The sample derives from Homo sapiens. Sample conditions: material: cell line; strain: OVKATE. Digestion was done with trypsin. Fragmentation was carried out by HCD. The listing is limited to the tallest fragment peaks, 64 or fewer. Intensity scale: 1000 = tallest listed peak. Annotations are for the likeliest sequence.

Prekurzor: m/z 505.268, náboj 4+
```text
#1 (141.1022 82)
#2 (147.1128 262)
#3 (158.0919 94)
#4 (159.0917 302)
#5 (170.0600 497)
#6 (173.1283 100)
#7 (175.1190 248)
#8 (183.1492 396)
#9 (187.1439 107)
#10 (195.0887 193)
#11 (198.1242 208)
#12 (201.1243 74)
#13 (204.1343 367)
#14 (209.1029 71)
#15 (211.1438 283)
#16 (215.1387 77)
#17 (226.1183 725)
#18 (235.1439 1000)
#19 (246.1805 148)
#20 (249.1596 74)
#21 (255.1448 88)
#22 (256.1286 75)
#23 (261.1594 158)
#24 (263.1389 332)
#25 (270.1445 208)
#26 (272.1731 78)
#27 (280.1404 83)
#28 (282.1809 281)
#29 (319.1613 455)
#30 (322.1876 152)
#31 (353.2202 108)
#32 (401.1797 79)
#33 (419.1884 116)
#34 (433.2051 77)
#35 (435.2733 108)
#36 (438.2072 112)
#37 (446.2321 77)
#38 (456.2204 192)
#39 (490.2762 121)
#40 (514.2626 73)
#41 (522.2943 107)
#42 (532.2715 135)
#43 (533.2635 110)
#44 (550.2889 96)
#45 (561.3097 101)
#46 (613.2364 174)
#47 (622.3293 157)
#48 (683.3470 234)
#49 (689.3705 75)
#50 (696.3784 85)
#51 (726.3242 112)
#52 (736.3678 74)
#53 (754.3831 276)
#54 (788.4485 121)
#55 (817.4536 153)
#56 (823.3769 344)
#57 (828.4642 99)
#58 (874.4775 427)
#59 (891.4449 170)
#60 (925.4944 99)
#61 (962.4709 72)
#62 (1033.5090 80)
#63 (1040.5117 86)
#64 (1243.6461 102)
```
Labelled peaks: y1+ +K (147.1128), y2+ +G (204.1343), y3+ +N[Deamidated] (319.1613), y4+ +H (456.2204), y7+ +GAV (683.3470), y8+ +A (754.3831), y9+ +H (891.4449), y10+ +A (962.4709), y11+ +A (1033.5090), y13+ +PL (1243.6461), y13++ (622.3293), b2+ +YV (263.1389), b5+ +SSL (550.2889), y4-H2O+ (438.2072), b4-H2O+ (419.1884), b5-H2O+ (532.2715), a2+ (235.1439), a5+ (522.2943), int AAH (280.1404), int PLA (282.1809), int PLAA (353.2202), int PLAAH (490.2762)
Best candidate: YVSSLPQPLAAHAGAVHN[Deamidated]GK (0.99)
Calculated mass: 2017.0381 Da; Share of listed intensity explained: 41%; Bond coverage: 12 of 19; Protein match: Kelch-like protein 14 (KLHL14, Q9P2G3); Position in protein: 453-472; Organism: Homo sapiens